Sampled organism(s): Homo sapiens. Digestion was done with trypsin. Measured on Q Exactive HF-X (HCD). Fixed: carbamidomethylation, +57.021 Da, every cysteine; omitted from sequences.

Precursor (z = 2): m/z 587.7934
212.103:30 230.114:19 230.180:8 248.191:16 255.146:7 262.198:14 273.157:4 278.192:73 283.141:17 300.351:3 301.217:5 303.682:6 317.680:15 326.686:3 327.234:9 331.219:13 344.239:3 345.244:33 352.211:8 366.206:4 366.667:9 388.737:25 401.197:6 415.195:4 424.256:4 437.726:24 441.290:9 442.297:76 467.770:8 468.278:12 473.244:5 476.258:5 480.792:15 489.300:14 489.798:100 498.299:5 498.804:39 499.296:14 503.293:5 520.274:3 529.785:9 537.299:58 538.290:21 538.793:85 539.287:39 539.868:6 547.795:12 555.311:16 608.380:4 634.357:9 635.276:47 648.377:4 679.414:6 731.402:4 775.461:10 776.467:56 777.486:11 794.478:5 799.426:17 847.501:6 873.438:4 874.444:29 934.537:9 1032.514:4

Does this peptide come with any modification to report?
Yes (a SILAC label on K7, phosphorylation on S9 and a heavy SILAC label on R11).

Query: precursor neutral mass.
First m/z − 1.00728, then × 2: 1173.572 Da.

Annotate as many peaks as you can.
y2 +PR[+6.0201] = 278.192 | y7 = 874.444 | y7++ = 437.726 | y8++ +A = 473.244 | y9 +S = 1032.514 | b3 +AAS = 230.114 | y4-H3PO4 = 476.258 | y5-H3PO4 = 608.380 | y6-H3PO4 = 679.414 | y7-H3PO4 = 776.467 | y7-H3PO4++ = 388.737 | y8-H3PO4 = 847.501 | y8-H3PO4++ = 424.256 | y9-H3PO4 = 934.537 | y9-H3PO4++ = 467.770 | y10-H3PO4++ = 503.293 | b3-H2O = 212.103 | b4-H2O = 283.141 | b9-H3PO4 = 799.426 | PAK[+4.0251] internal = 301.217

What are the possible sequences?
AASAPAK[+4.0251]ES[+79.9663]PR[+6.0201] (0.90)

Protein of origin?
Treacle protein (TCOF1, Q13428), residues 373 to 383.

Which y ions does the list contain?
y2, y7, y8 and y9.

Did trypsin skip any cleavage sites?
None were missed.

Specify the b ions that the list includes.
b3.